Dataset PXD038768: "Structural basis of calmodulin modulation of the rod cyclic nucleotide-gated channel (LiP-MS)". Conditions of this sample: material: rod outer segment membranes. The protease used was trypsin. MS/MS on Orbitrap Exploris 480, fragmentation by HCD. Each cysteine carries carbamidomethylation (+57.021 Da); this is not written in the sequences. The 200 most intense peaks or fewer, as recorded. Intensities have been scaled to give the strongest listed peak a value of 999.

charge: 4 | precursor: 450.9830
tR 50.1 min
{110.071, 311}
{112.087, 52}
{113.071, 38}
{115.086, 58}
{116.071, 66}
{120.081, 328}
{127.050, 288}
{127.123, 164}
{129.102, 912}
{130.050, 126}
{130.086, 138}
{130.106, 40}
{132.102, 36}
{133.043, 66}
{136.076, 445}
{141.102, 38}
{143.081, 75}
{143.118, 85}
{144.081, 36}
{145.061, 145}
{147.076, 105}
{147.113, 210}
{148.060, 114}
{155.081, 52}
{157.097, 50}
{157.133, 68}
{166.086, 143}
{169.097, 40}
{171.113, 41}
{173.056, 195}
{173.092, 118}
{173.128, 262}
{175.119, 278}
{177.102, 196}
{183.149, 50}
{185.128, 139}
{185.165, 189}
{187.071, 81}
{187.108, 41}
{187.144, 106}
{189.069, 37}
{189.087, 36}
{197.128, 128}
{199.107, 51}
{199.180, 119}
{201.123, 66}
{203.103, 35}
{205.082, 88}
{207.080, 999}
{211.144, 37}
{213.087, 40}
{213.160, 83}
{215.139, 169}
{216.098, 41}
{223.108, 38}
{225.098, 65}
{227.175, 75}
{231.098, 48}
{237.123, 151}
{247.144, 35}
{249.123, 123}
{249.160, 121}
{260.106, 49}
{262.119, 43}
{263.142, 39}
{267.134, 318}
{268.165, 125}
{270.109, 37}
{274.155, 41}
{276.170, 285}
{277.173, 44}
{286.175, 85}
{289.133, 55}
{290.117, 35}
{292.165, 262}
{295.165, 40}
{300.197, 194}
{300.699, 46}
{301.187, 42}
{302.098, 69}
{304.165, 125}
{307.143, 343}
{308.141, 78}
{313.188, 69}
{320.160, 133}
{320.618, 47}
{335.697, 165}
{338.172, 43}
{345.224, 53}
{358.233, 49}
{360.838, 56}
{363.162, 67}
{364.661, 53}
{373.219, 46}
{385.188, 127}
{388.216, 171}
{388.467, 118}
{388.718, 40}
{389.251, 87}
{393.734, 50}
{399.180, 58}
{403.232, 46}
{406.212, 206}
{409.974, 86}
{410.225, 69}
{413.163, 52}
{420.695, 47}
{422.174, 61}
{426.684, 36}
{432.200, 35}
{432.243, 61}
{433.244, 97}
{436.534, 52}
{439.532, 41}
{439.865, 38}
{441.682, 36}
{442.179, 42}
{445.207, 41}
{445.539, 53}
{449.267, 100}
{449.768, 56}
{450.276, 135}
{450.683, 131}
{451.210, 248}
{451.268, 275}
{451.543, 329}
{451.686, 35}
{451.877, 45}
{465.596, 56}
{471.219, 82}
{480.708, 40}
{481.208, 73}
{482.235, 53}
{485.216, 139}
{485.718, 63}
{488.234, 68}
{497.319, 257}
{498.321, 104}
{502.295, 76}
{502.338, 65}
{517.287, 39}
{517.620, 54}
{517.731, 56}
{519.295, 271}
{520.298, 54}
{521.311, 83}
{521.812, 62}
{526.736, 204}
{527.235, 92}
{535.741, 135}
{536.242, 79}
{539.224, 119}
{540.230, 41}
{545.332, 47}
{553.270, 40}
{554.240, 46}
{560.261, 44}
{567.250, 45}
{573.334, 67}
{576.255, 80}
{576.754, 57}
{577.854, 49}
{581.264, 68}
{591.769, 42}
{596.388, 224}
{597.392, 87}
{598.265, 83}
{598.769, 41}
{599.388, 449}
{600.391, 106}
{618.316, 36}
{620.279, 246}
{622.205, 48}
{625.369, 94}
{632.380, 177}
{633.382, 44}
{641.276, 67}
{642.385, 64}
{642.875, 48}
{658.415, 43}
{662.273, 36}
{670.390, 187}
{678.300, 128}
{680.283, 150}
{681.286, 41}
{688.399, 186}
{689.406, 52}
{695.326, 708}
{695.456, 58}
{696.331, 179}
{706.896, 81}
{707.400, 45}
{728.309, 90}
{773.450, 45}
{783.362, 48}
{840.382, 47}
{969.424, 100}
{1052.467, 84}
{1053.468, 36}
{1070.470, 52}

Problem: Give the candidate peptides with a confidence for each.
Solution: KSEHATEGETVILVCK
Chance of being right: 0.99

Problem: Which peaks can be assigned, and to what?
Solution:
147.113 y1 +K
307.143 y2 +C
406.212 y3 +V
519.295 y4 +L
632.380 y5 +I
173.092 b3++ +KSE
482.235 b4 +H
553.270 b5 +A
783.362 b7 +TE
840.382 b8 +G
420.695 b8++
969.424 b9 +E
485.216 b9++
1070.470 b10 +T
535.741 b10++
129.102 y1-H2O
130.086 y1-NH3
289.133 y2-H2O
290.117 y2-NH3
199.107 b2-NH3
1052.467 b10-H2O
526.736 b10-H2O++
110.071 immonium H
133.043 immonium C(cam)
130.106 y1-H2O isotope
485.718 b9++ isotope
520.298 y4 isotope
527.235 b10-H2O++ isotope
536.242 b10++ isotope
633.382 y5 isotope
1053.468 b10-H2O isotope

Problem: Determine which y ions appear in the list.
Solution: y1, y2, y3, y4 and y5.

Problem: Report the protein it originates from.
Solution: Basigin (BSG, A0AAA9SSZ2), residues 161 to 176.

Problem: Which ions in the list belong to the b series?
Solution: b3, b4, b5, b7, b8, b9 and b10.